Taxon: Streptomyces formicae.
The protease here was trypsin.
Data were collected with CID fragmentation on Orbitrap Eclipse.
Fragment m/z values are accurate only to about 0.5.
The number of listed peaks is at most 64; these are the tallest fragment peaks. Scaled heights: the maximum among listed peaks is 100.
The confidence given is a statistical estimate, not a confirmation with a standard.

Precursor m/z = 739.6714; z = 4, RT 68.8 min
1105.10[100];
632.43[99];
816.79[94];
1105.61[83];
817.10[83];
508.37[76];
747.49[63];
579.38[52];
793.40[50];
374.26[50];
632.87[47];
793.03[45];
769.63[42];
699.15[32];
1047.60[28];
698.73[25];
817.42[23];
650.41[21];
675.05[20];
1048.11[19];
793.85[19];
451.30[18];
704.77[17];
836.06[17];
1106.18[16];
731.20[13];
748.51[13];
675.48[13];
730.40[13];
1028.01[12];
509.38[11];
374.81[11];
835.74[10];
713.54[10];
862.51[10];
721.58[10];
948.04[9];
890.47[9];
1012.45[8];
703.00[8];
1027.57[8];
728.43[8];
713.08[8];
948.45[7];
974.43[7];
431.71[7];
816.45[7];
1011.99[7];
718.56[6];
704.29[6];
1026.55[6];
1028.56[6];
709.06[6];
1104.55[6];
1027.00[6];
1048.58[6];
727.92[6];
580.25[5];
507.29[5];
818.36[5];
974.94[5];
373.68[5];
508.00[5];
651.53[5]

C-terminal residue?
K, lysine.

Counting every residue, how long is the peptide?
The peptide has 24 residues.

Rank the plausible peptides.
1. (tmtpro)-GSRPARPLPYAPLVDGAADPAAGK(tmtpro) 99%

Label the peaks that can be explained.
1105.10: b19++, 632.43: y4-H2O or b15+++, 816.79: b22+++, 508.37: y2, 747.49: y5, 579.38: y3, 793.40: b21+++, 374.26: y5++, 769.63: b20+++, 1047.60: b18++, 650.41: y4, 451.30: y1, 836.06: b23+++, 748.51: y5 M+1, 730.40: y5-NH3, 509.38: y2 M+1, 862.51: y6, 948.04: b15++, 890.47: b14++, 1012.45: b17++, 431.71: y6++, 1026.55: b7, 580.25: y3 M+1, 651.53: y4 M+1

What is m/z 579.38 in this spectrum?
mz=579.38; ion=y3; description=the last 3 residues (AGK), charge 1+

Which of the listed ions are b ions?
b7, b14, b15, b17, b18, b19, b20, b21, b22 and b23.

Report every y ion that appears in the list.
y1, y2, y3, y4, y5 and y6.

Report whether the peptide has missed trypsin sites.
No missed sites.